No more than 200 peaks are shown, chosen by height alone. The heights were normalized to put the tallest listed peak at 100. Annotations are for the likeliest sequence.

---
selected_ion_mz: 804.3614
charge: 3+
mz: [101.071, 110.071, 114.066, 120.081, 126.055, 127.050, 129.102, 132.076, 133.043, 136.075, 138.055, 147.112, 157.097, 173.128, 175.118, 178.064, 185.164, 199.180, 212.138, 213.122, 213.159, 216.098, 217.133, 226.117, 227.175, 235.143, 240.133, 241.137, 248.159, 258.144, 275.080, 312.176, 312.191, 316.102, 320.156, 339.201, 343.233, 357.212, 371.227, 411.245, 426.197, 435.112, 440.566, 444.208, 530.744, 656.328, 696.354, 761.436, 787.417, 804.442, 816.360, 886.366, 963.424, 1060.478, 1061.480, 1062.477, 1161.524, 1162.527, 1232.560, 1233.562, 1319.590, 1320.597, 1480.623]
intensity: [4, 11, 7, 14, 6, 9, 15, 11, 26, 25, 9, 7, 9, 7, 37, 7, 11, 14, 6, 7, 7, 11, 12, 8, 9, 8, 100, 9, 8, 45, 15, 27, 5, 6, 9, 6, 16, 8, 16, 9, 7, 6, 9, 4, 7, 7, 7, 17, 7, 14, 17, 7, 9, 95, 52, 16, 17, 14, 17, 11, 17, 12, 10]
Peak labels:
Imm-H 110.071
Imm-F 120.081
b_2-H2O+ 127.050
Imm-C(cam) 133.043
y_1+ 175.118
int IV-CO 185.164
int LI-CO 199.180
int IV 213.159
int TN 216.098
int LI 227.175
b_3-H2O+ 240.133
b_3-H2O+ iso1 241.137
b_3+ 258.144
int NC[Carbamidomethyl] 275.080
y_2+ 312.176
y_5-NH3++ 320.156
a_4+ 343.233
b_4+ 371.227
y_3+ 411.245
int NC[Carbamidomethyl]C[Carbamidomethyl] 435.112
y_8++ 530.744
y_5+ 656.328
y_6+ 816.360
y_7+ 963.424
y_8+ 1060.478
y_8+ iso1 1061.480
y_8+ iso2 1062.477
y_9+ 1161.524
y_9+ iso1 1162.527
y_10+ 1232.560
y_10+ iso1 1233.562
y_11+ 1319.590
y_11+ iso1 1320.597
First choice: GSLIVSTNC[Carbamidomethyl]C[Carbamidomethyl]SATPFC[Carbamidomethyl]NMVHR - 0.99
Formula: C98H159N31O32S4
Theoretical neutral mass: 2410.0650 Da
Precursor error: -1.1 ppm
Intensity explained: 72%
Backbone bonds with an ion: 12 of 20

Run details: Sample organism: Rattus norvegicus. Experimental condition: method: nanoLC-MS/MS, data-dependent acquisition, label-free. The digestion used trypsin.